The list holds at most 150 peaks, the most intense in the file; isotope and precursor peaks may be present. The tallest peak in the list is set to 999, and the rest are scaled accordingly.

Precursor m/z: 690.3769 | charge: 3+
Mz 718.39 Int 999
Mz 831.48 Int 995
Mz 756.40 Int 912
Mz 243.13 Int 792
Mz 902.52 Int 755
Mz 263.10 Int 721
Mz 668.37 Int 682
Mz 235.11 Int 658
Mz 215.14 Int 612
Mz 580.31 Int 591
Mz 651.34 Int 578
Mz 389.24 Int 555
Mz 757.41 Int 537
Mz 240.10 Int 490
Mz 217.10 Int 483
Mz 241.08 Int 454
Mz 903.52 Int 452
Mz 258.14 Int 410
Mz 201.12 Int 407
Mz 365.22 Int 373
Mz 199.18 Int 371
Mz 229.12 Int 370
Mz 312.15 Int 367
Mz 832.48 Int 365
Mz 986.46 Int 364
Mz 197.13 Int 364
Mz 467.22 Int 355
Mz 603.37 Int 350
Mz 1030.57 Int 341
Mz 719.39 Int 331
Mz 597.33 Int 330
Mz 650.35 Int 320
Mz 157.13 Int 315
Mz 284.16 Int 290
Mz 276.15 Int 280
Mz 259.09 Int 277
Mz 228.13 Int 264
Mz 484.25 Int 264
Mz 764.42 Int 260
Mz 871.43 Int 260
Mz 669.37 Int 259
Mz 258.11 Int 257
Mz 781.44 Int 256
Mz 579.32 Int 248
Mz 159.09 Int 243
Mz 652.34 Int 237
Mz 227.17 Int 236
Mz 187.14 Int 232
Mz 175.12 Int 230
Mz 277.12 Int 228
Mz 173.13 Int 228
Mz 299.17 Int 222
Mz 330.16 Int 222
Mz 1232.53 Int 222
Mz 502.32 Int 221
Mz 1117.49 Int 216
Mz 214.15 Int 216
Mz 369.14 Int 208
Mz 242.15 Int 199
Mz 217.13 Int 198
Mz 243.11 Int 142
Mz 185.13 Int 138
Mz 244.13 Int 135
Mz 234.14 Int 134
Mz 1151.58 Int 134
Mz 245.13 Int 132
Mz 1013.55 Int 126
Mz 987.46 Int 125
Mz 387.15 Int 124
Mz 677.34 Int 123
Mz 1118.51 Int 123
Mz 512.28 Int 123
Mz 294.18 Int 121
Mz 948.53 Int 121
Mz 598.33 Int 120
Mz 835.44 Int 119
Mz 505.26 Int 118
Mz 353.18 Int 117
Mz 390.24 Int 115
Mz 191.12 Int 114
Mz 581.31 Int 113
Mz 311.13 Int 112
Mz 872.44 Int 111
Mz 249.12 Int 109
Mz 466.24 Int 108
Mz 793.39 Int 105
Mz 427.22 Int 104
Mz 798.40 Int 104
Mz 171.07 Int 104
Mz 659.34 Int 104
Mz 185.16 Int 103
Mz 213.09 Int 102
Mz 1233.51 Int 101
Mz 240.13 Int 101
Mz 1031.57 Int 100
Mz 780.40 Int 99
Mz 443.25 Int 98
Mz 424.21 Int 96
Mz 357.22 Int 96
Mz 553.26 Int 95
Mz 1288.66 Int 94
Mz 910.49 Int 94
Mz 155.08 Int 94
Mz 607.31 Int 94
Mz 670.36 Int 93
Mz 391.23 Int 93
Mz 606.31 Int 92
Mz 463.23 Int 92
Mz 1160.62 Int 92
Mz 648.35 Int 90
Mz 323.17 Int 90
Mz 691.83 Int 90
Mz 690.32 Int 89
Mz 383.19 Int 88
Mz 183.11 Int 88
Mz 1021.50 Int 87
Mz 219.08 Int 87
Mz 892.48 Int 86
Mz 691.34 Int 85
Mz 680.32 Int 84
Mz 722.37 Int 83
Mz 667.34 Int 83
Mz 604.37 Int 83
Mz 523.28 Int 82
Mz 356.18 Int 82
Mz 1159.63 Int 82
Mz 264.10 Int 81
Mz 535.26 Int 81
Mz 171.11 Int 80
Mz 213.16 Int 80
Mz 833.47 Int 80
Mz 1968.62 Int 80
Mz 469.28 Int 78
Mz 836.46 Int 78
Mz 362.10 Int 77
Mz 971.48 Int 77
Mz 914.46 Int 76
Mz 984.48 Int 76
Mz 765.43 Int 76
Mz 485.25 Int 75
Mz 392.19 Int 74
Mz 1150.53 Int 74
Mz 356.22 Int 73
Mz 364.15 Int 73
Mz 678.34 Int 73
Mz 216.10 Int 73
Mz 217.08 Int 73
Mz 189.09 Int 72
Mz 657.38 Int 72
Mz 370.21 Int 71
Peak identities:
mz,ion
276.15,y2
389.24,y3
502.32,y4
603.37,y5
718.39,y6
831.48,y7
902.52,y8
1030.57,y9
580.31,y10^2
1288.66,y11
242.15,b2
370.21,b3
484.25,b4
597.33,b5
668.37,b6
781.44,b7
910.49,b8
258.14,y2-H2O
443.25,y8-NH3^2
1013.55,y9-NH3
353.18,b3-NH3
466.24,b4-H2O
467.22,b4-NH3
579.32,b5-H2O
650.35,b6-H2O
651.34,b6-NH3
764.42,b7-NH3
892.48,b8-H2O
214.15,a2
299.17,internal NLA
312.15,internal IDT-H2O
330.16,internal IDT
369.14,internal EEQ-H2O
387.15,internal EEQ
469.28,internal IQNL
390.24,y3 M+1
485.25,b4 M+1
598.33,b5 M+1
604.37,y5 M+1
652.34,b6-NH3 M+1
669.37,b6 M+1
719.39,y6 M+1
765.43,b7-NH3 M+1
832.48,y7 M+1
903.52,y8 M+1
1031.57,y9 M+1
Putative peptide: QIQNLALEEQAIDTILEK (confidence 99%)
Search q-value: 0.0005 | Observed mass: 2068.109 Da | Order not fixed by the main ion series: Q1-I2, E17-K18

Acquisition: Enzyme: trypsin. Spectra were acquired by HCD fragmentation; the instrument was Q Exactive.